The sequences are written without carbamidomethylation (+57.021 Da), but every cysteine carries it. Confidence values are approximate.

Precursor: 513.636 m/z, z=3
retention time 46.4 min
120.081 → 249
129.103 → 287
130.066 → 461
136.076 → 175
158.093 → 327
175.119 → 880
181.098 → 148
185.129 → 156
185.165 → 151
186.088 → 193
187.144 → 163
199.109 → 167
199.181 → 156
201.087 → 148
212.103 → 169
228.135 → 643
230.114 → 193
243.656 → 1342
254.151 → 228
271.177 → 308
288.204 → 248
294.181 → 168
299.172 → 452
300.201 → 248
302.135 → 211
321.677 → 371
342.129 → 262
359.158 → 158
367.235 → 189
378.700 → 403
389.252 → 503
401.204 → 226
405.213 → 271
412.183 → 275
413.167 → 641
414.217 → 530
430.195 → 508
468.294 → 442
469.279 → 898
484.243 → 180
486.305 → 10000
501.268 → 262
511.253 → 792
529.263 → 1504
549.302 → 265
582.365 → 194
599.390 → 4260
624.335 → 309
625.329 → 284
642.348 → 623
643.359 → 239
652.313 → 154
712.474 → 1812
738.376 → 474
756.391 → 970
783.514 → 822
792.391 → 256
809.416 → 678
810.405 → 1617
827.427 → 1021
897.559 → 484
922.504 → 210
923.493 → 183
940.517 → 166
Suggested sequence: QTEAVLNALLPTLR
Conf.: 99%
Molecular formula: C68H119N19O21 | Monoisotopic mass: 1537.8828 Da | Protein: Kinesin-like protein KIF18A (KIF18A, Q8NI77) | Location: 568-581
Interpreted peaks:
ion	m/z
y1-NH3	158.093
y1	175.119
int. PT-H2O	181.098
int. AL	185.129
int. NA	186.088
int. PT	199.109
int. EA	201.087
b2-H2O	212.103
int. LN	228.135
b2	230.114
y4²⁺	243.656
y2-NH3	271.177
y2	288.204
int. LNA	299.172
y5²⁺	300.201
int. TEA	302.135
b3-NH3	342.129
b3	359.158
y3	389.252
int. TEAV	401.204
b4-H2O	412.183
b4-NH3	413.167
b4	430.195
y4-H2O	468.294
y4-NH3	469.279
y4	486.305
a5	501.268
b5-H2O	511.253
b5	529.263
y5-NH3	582.365
y5	599.390
b6-H2O	624.335
b6	642.348
y6	712.474
b7-H2O	738.376
b7	756.391
y7	783.514
b8-H2O	809.416
b8-NH3	810.405
b8	827.427
y8	897.559
b9-H2O	922.504
b9-NH3	923.493
b9	940.517

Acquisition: The sample was prepared from Homo sapiens. enzyme=trypsin. Frag. method: HCD.